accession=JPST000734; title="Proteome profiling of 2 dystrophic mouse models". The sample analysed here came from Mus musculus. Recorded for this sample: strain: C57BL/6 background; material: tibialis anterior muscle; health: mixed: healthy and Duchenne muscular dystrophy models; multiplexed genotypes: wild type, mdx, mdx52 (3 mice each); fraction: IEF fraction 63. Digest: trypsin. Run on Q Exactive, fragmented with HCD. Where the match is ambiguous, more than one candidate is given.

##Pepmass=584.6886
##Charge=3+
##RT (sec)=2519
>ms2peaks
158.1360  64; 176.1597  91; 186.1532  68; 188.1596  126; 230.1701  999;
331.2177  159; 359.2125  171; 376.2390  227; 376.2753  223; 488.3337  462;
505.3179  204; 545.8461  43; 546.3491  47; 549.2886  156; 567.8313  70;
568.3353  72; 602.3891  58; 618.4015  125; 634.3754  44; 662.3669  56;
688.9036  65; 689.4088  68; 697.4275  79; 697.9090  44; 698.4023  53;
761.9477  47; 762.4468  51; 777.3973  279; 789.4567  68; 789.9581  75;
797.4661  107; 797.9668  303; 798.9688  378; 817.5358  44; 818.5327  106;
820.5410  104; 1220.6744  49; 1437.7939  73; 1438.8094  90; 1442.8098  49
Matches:
1) [TMT6plex]-EW[Trp->Kynurenin]LDK[TMT6plex]IEK[TMT6plex] (90%)
Mods: a TMT 6/10/11-plex tag on the N-terminus, oxidation to kynurenine on W2, a TMT 6/10/11-plex tag on K5 and a TMT 6/10/11-plex tag on K8; Elemental formula: C72[13C]12H137N14[15N]3O22; Precursor mass error: +0.1 ppm; Explained intensity: 58%; Bonds covered: 7 of 7; From protein: Spectrin beta chain, non-erythrocytic 1 (Sptbn1, Q62261); Position in protein: 1328-1335
Annotated peaks: cleaved tag (230.17), a1 (331.22), b1 (359.21), y1 (376.28), y4 2+ (488.33), y2 (505.32), y5 2+ (545.85), y5 2+ 13C (546.35), b2 (549.29), b5 2+ (567.83), b5 2+ 13C (568.34), y6 2+ (602.39), y3 (618.40), a3 (634.38), b3 (662.37), y7 2+ (697.43), b4 (777.40)